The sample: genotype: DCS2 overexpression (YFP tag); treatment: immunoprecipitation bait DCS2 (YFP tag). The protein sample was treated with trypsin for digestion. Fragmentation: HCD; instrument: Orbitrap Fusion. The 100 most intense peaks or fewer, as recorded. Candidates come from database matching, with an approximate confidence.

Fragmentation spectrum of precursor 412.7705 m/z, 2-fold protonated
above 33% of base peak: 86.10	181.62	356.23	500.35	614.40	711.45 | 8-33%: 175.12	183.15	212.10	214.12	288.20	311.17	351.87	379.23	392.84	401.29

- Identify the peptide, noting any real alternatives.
  1. LPNVILR (99%)

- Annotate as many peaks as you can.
  86.10 L/I immonium, 175.12 y1, 183.15 a2, 212.10 internal-PN, 214.12 internal-NV, 288.20 y2, 311.17 internal-PNV, 356.23 y6^2, 401.29 y3, 500.35 y4, 614.40 y5, 711.45 y6

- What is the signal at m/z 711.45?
  m/z 711.45 is identified as y6, representing the last 6 residues (PNVILR), charge 1+.

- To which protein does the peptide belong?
  F13K23.5 protein (F13K23.5, Q9LPW9), residues 174 to 180 (not unique: other genes encoding it, 3).

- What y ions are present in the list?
  y1, y2, y3, y4, y5 and y6.

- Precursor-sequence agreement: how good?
  Computed m/z 412.7713, giving -1.8 ppm error.